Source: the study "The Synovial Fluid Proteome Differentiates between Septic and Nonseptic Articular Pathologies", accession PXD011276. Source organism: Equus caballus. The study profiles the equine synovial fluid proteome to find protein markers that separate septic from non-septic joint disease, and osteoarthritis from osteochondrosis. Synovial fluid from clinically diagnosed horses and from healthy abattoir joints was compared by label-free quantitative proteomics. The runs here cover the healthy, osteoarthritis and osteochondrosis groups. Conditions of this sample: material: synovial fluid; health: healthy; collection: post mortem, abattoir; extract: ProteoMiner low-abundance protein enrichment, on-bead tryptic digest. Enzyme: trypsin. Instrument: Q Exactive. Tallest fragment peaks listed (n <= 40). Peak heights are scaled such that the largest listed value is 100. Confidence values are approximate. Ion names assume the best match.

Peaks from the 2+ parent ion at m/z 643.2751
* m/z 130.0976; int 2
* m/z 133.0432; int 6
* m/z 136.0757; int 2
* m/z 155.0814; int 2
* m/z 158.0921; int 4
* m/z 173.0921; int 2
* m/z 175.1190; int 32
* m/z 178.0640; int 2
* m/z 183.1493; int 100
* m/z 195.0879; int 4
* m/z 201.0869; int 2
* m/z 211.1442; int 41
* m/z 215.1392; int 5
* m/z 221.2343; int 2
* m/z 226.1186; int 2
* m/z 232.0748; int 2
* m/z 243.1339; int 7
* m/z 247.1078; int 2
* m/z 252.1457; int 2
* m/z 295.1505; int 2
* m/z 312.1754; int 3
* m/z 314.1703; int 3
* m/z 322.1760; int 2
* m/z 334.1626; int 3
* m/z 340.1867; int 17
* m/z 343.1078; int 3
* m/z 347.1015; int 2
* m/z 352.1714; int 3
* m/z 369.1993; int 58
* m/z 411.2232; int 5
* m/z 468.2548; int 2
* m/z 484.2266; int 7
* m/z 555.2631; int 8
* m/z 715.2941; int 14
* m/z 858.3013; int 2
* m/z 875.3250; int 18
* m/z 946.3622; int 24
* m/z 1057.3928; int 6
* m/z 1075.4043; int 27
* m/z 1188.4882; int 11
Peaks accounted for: y1 at 175.1190, y2 at 312.1754, y3 at 369.1993, y4 at 484.2266, y5 at 555.2631, y6 at 715.2941, y7 at 875.3250, y8 at 946.3622, y9 at 1075.4043, y10 at 1188.4882, b2 at 211.1442, b3 at 340.1867, b4 at 411.2232, y1-NH3 at 158.0921, y2-NH3 at 295.1505, y3-NH3 at 352.1714, y7-NH3 at 858.3013, y9-H2O at 1057.3928, b3-H2O at 322.1760, a2 at 183.1493, int. EA-CO at 173.0921, int. GH at 195.0879, int. EA at 201.0869, int. LE-CO at 215.1392, int. AC(+57.02) at 232.0748, int. LE at 243.1339, int. LEA at 314.1703, int. C(+57.02)AD at 347.1015, imm. C(cam) at 133.0432
Peptide candidates:
#1 PLEAC(+57.02)C(+57.02)ADGHR	99%
PTMs: carbamidomethylation on C5 and carbamidomethylation on C6; Calculated monoisotopic mass: 1284.5339 Da; Share of listed intensity explained: 95%; Bonds covered: 10 of 10; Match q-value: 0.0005; Protein match: Fibulin-1 (FBLN1, A0A3Q2GXX5)